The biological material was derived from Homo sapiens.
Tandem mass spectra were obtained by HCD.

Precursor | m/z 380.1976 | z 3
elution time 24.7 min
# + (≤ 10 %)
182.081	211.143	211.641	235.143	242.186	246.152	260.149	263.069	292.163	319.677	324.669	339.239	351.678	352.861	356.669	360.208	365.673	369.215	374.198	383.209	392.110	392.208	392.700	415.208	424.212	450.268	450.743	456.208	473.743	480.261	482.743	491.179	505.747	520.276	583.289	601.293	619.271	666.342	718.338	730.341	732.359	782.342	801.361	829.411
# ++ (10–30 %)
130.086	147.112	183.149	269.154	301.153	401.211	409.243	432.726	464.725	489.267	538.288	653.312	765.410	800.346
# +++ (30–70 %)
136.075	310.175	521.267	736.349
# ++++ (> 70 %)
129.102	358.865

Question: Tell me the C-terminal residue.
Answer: Lysine, K.

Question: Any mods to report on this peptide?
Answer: Reportable modification: yes; oxidation on M4.

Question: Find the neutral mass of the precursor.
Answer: A neutral mass of 1137.571 Da follows from (m/z − 1.00728) × 3.

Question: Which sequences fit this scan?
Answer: PLKM[+15.9949]DEVYK
Probability correct: 99%

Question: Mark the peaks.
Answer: 147.112 is y1+, 310.175 is y2+, 409.243 is y3+, 538.288 is y4+, 653.312 is y5+, 800.346 is y6+, 464.725 is y7++, 521.267 is y8++, 211.143 is b2+, 339.239 is b3+, 301.153 is b5++, 730.341 is b6+, 365.673 is b6++, 829.411 is b7+, 415.208 is b7++, 129.102 is y1-H2O+, 130.086 is y1-NH3+, 292.163 is y2-H2O+, 520.276 is y4-H2O+, 736.349 is y6-CH4SO+, 782.342 is y6-H2O+, 432.726 is y7-CH4SO++, 456.208 is y7-NH3++, 489.267 is y8-CH4SO++, 583.289 is b5-H2O+, 666.342 is b6-CH4SO+, 356.669 is b6-H2O++, 765.410 is b7-CH4SO+, 183.149 is a2+, 358.865 is precursor-CH4SO+++, 374.198 is precursor-H2O+++, 242.186 is int. LK, 263.069 is int. M[+15.9949]D, 392.110 is int. M[+15.9949]DE, 491.179 is int. M[+15.9949]DEV, 136.075 is imm. Y

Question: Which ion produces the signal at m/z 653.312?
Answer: The m/z 653.312 peak is y5+, meaning the last 5 residues (DEVYK), charge 1+.

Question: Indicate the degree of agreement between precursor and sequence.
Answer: That is an error of -2.7 ppm, since the calculated m/z is 380.1986.

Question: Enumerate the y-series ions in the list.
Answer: y1, y2, y3, y4, y5, y6, y7 and y8.

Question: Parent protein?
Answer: 5'-nucleotidase (NT5E, P21589), residues 486 to 494.